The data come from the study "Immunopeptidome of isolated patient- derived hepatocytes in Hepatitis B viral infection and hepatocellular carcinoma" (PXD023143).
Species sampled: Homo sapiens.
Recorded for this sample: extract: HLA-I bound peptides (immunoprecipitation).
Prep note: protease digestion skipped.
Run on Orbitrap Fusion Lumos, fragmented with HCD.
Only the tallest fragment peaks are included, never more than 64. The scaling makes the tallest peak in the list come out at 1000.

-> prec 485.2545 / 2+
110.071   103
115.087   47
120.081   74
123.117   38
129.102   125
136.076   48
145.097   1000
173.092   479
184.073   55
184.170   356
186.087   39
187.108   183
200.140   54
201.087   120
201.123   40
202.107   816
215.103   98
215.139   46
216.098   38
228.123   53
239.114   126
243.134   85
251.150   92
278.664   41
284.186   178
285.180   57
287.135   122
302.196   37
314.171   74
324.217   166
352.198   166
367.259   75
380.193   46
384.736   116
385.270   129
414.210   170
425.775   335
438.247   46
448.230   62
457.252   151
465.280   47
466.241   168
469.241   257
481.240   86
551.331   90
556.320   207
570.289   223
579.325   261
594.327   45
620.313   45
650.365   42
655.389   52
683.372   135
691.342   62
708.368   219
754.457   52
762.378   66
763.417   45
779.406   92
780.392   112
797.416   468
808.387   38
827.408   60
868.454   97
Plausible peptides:
  TANLTHLEA | high
Modifications: none | Elemental formula: C41H68N12O15 | Monoisotopic mass: 968.4927 Da | Precursor error: +1.8 ppm | Backbone bonds with an ion: 5 of 8 | From protein: Dysbindin (DTNBP1, Q96EV8) | Residues: 115-123 | Protein's organism: Homo sapiens | Measured neutral mass: 968.494 Da | Order taken from the database: H6-A9
Ions assigned: 469.241 = y4, 570.289 = y5, 683.372 = y6, 797.416 = y7, 868.454 = y8, 173.092 = b2, 287.135 = b3, 201.087 = y2-H2O, 314.171 = y3-H2O, 779.406 = y7-H2O, 780.392 = y7-NH3, 620.313 = b6-H2O, 145.097 = a2, 352.198 = int. LTH, 380.193 = int. HLE, 465.280 = int. LTHL, 466.241 = int. NLTH, 481.240 = int. THLE, 110.071 = Imm-H